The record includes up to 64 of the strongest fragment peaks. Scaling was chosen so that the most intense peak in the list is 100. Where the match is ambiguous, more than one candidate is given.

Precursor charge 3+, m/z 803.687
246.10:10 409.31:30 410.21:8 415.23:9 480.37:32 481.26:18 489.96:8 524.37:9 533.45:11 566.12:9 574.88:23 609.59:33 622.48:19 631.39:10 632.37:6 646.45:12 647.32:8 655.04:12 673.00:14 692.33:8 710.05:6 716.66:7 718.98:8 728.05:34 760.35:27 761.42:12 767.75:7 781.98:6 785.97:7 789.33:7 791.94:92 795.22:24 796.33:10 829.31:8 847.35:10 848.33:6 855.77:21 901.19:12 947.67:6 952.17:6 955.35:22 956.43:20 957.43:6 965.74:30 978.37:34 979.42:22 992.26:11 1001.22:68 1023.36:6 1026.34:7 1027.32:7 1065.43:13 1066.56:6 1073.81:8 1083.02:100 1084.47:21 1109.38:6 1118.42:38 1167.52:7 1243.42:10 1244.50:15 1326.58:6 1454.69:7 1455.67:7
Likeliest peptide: [TMT6plex]-SSNLESMSTC[Carbamidomethyl]GAC[Carbamidomethyl]WEAYAR
ID confidence: confident
PTMs: a TMT 6/10/11-plex tag on the N-terminus, carbamidomethylation on C10 and carbamidomethylation on C13
Calculated monoisotopic mass: 2408.0398 Da
Cleavages seen: 15 of 18
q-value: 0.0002
Species: Mus musculus
Precursor neutral mass: 2408.039 Da
Order not fixed by the main ion series: S1-L4
Peaks accounted for: 246.10 -> y2, 409.31 -> y3, 410.21 -> y3 isotope, 480.37 -> y4, 533.45 -> y9-H2O++ or b8++, 574.88 -> b9-H2O++, 609.59 -> y5, 622.48 -> y10++, 631.39 -> b4, 655.04 -> b10-H2O++, 673.00 -> y11++, 692.33 -> b11++, 716.66 -> y12++, 718.98 -> b12-H2O++, 728.05 -> b12++, 760.35 -> b5, 761.42 -> b5 isotope, 781.98 -> y13++, 795.22 -> y6, 796.33 -> y6 isotope, 829.31 -> b6-H2O, 847.35 -> b6, 848.33 -> b6 isotope, 901.19 -> b14++, 955.35 -> y7, 965.74 -> b15++, 978.37 -> b7, 979.42 -> b7 isotope, 1001.22 -> b16++, 1026.34 -> y8, 1065.43 -> b8, 1066.56 -> b8 isotope, 1118.42 -> b18++, 1243.42 -> y10, 1326.58 -> b10, 1454.69 -> b12, 1455.67 -> b12 isotope

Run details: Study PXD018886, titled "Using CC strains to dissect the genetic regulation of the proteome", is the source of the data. Organism of origin: Mus musculus. Protease for the digest: trypsin. Spectra from Orbitrap Fusion Lumos, fragmentation method CID. Fragment masses are of low resolution, good to about 0.5 m/z.